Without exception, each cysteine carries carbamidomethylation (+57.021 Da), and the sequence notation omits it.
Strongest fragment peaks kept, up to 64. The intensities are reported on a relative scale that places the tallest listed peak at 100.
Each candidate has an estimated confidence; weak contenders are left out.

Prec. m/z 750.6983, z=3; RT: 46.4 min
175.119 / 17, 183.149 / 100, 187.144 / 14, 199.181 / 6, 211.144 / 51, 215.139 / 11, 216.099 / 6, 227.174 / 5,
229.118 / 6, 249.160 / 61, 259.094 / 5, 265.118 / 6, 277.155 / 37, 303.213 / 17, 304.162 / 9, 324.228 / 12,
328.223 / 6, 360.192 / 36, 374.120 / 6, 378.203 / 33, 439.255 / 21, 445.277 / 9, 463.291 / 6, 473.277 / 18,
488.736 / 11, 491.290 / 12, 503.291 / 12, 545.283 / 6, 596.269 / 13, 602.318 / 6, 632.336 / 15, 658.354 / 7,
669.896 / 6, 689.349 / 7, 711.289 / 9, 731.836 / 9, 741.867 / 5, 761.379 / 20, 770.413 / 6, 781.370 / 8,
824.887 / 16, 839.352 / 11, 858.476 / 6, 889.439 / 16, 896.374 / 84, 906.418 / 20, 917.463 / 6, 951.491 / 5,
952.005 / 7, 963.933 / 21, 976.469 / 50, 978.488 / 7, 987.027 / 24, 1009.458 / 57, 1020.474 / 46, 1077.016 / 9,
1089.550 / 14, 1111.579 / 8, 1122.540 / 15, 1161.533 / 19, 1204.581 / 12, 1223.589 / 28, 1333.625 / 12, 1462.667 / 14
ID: PILDYSVEEDISQEEAEKR, confident
Modified residues: none
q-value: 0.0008
Protein: Proline dehydrogenase (PSYICH_LOCUS14308, A0A9P0D8L2)
Protein positions: 153-171
Species: Psylliodes chrysocephalus
Precursor neutral mass: 2249.073 Da
Peak identities: 183.149 a2+; 211.144 b2+; 976.469 y8+; 1020.474 y17++; 963.933 y16++; 439.255 b4+; 761.379 y6+; 906.418 y15++; 1161.533 b10+; 175.119 y1+; 303.213 y2+; 824.887 y14++; 889.439 y7+; 632.336 y5+; 1462.667 y12+; 1089.550 y9+; 324.228 b3+; 1204.581 y10+; 1333.625 y11+; 503.291 y4+; 488.736 y8++; 1077.016 y18++; 731.836 y12++; 781.370 y13++; 689.349 b6+; 770.413 b7-H2O+; 602.318 b5+; 216.099 internal SQ; 374.120 internal EED; 229.118 internal LD; 917.463 b8+; 199.181 internal IL-CO; 545.283 y9++; 259.094 internal EE; 227.174 internal IL

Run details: The sample was sourced from Psylliodes chrysocephalus. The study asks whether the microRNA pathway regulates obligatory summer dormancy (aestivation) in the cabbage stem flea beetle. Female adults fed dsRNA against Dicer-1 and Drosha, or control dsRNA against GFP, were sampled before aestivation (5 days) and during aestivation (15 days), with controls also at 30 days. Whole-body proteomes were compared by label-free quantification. Sample details: material: whole body, adult females (pool of 4). Proteolysis was carried out with trypsin. Fragmentation: HCD; instrument: Q Exactive.